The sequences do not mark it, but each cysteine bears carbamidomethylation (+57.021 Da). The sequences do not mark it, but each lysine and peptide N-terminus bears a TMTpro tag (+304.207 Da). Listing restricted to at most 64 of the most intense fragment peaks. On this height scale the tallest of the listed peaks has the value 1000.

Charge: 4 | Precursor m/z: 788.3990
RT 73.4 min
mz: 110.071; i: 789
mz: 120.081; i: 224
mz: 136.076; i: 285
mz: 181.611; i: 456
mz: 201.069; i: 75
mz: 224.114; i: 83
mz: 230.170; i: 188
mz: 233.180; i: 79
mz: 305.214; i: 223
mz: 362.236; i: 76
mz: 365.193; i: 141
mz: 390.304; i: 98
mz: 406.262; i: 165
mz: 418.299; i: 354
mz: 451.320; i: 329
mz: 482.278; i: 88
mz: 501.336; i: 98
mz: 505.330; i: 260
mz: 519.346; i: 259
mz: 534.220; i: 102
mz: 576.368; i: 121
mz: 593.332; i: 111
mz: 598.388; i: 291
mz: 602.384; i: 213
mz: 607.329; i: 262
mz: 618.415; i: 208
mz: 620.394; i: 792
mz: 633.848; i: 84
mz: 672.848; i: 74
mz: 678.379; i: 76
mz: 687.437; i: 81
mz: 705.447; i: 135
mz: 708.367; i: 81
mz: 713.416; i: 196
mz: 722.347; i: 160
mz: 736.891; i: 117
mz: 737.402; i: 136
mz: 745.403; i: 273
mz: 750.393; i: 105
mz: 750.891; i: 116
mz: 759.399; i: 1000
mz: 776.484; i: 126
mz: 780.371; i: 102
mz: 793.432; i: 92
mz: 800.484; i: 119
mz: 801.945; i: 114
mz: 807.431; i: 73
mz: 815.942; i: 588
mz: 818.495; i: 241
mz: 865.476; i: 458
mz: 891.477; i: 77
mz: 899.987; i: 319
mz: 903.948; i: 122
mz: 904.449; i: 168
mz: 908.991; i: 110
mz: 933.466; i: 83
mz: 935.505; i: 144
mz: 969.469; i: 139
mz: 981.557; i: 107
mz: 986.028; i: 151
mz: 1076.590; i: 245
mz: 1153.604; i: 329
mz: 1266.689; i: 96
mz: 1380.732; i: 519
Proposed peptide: TVLSANADHMAQIEGLMDDVDFK with a sodium ion in place of a proton (+21.982 Da); the site is not settled (0.90)
Protein: Hypoxia up-regulated protein 1 (HYOU1, Q9Y4L1)
Assigned peaks: [(110.071, "imm H"), (120.081, "imm F"), (305.214, "intact tag"), (406.262, "b1"), (451.320, "y1"), (505.330, "b2"), (598.388, "y2"), (607.329, "b9++"), (618.415, "b3"), (672.848, "b10++"), (687.437, "b4-H2O"), (705.447, "b4"), (708.367, "b11++"), (713.416, "y3"), (776.484, "b5"), (903.948, "y13++"), (904.449, "b14++"), (969.469, "y14++"), (1076.590, "b8")]

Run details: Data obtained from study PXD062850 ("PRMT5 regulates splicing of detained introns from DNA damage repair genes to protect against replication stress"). The sample analysed here came from Homo sapiens. The sample: material: Merkel cell carcinoma cells. The protein sample was treated with trypsin for digestion. Instrument: Orbitrap Eclipse; fragmentation: HCD.